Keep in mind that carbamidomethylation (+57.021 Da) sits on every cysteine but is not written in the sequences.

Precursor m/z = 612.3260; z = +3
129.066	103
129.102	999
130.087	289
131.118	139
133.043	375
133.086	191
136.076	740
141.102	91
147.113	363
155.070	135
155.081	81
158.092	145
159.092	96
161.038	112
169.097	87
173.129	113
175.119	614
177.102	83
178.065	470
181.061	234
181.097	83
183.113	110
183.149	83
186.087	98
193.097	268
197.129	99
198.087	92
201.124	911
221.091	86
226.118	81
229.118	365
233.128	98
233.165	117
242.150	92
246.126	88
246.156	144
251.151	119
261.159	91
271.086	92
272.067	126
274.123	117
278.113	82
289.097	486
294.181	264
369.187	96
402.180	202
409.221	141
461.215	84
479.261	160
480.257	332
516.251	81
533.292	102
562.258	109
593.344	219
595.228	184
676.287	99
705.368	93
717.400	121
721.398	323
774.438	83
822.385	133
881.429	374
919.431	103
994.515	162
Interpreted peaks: y1 (147.113); y2 (294.181); y4 (479.261); y13++ (717.400); b2 (289.097); b3 (402.180); y1-H2O (129.102); y1-NH3 (130.087); b2-H2O (271.086); b2-NH3 (272.067); a1 (133.043); int(PAG) (226.118); int(GAL) (242.150)
Match: CQLFLRPAGALEGQFK
Assignment confidence: high, 90%
Mods: only the fixed ones | Chemical formula: C83H131N23O22S | Theoretical neutral mass: 1833.9560 Da | Cleavages seen: 5 of 15 | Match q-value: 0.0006

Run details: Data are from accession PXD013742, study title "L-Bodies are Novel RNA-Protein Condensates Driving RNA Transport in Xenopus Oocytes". In terms of species, the sample is from Xenopus laevis. Sample conditions: material: oocyte lysate, cross-linked, size-exclusion void-volume fractions; time: stage II oocyte. Cleaved with trypsin. The spectra were recorded on Q Exactive.